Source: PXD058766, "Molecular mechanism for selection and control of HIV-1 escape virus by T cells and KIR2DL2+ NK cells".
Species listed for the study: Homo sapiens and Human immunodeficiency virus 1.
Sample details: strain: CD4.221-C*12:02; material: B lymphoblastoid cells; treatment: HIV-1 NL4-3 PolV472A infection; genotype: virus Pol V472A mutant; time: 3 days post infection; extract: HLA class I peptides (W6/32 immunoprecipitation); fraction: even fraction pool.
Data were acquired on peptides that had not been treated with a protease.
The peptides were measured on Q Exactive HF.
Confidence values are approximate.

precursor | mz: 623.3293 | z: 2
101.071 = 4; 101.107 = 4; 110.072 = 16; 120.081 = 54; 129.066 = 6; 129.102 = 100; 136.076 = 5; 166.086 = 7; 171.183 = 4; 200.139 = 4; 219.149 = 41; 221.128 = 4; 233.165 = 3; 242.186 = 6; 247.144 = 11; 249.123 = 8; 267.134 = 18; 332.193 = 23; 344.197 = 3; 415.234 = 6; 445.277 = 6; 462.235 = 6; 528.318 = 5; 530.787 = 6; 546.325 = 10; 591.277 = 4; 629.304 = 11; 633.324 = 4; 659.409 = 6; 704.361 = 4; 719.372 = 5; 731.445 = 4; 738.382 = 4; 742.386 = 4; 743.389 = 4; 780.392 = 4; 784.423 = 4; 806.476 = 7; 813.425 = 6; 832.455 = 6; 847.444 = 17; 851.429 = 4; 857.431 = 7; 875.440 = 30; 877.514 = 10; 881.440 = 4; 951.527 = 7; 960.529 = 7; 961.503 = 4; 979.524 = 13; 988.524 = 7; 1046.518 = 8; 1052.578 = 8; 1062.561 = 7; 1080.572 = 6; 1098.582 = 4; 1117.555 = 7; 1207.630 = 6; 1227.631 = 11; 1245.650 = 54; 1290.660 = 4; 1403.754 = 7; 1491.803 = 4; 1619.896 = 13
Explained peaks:
a1: 101.107
imm. F: 120.081
y1: 166.086
b2: 200.139
y2-H2O: 249.123
y2: 267.134
b4: 462.235
b5: 591.277
b6: 719.372
y6: 784.423
b7: 832.455
y7-H2O: 881.440
a8: 951.527
b8: 979.524
y8: 1046.518
a9: 1052.578
b9-H2O: 1062.561
b9: 1080.572
y9: 1117.555
p: 1245.650
Putative peptide: KAFDEKLFTF
Confidence: 0.99
Modifications: none | Elemental formula: C61H88N12O16 | Theoretical neutral mass: 1244.6441 Da | Precursor mass error: -0.1 ppm | Explained intensity: 34% | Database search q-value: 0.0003 | Observed mass: 1244.644 Da
Probable second peptide in the scan: FVKEFSHIAFLTIKGAG (3+, m/z 622.35): b2 247.144, y4 332.193, y5 445.277, y6 546.325, y7 659.409, b6 738.382, y8 806.476, b7 875.440, y9 877.514, b8 988.524